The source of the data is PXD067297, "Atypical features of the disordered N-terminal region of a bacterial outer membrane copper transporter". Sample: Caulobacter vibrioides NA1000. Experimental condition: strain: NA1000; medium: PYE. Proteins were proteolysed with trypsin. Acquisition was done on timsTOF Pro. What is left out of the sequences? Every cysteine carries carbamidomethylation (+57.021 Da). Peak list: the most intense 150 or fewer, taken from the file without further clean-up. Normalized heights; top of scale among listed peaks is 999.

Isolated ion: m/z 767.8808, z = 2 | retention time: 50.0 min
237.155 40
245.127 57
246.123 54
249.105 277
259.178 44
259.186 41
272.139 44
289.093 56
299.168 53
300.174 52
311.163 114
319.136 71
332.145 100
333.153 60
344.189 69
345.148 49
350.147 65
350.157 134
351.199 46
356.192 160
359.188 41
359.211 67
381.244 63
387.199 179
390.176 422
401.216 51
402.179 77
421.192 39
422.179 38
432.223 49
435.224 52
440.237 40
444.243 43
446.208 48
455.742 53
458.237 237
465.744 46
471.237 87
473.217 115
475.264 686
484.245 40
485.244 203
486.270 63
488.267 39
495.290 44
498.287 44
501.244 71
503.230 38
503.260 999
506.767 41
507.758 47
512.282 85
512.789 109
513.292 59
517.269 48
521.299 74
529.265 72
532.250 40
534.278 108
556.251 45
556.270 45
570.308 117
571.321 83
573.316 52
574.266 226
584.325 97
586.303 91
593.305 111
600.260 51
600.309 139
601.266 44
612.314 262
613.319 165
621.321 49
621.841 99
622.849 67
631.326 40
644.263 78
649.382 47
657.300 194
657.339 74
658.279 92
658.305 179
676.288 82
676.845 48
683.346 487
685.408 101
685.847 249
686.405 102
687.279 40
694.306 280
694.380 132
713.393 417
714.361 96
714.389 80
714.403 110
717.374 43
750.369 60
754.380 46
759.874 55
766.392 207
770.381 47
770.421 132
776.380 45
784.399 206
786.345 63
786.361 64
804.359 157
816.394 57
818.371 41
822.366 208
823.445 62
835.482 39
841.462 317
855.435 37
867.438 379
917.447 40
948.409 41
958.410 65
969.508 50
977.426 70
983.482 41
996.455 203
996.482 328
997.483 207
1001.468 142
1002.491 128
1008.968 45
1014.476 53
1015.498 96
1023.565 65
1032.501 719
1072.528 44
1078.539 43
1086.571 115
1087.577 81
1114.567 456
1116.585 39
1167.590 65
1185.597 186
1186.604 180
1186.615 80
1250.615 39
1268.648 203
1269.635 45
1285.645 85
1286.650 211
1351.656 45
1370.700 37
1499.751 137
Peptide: ALGGGFPIGACLATTE, 0.99
PTMs: only the fixed ones; Explained intensity: 44%; Cleavages seen: 11 of 15; Source protein: Acetylornithine aminotransferase 2 (argD2, Q9A652); Protein positions: 255-270; Organism: Caulobacter vibrioides; Neutral mass: 1533.747 Da; Termini: one end was not made by the enzyme; Order not shown by the fragments: A1-G4, T15-E16
Peak annotations:
- internal-FP, 245.127
- y2+, 249.105
- internal-GAC, 289.093
- b4+, 299.168
- y3-H2O+, 332.145
- y3+, 350.157
- b5+, 356.192
- internal-IGAC, 402.179
- y4+, 421.192
- internal-CLAT, 446.208
- a6+, 475.264
- b6-H2O+, 485.244
- b6+, 503.260
- y5+, 534.278
- b7+, 600.309
- internal-PIGACL, 612.314
- internal-PIGACL 13C, 613.319
- y6-H2O+, 676.288
- y6+, 694.306
- b8+, 713.393
- b9+, 770.421
- y8-H2O+, 804.359
- y8+, 822.366
- b10-H2O+, 823.445
- b10+, 841.462
- y9-H2O+, 917.447
- b11-H2O+, 983.482
- b11+, 1001.468
- y10-H2O+, 1014.476
- y10+, 1032.501
- a12+, 1086.571
- a12+ 13C, 1087.577
- b12+, 1114.567
- b13-H2O+, 1167.590
- b13+, 1185.597
- b13+ 13C, 1186.604
- b14-H2O+, 1268.648
- b14+, 1286.650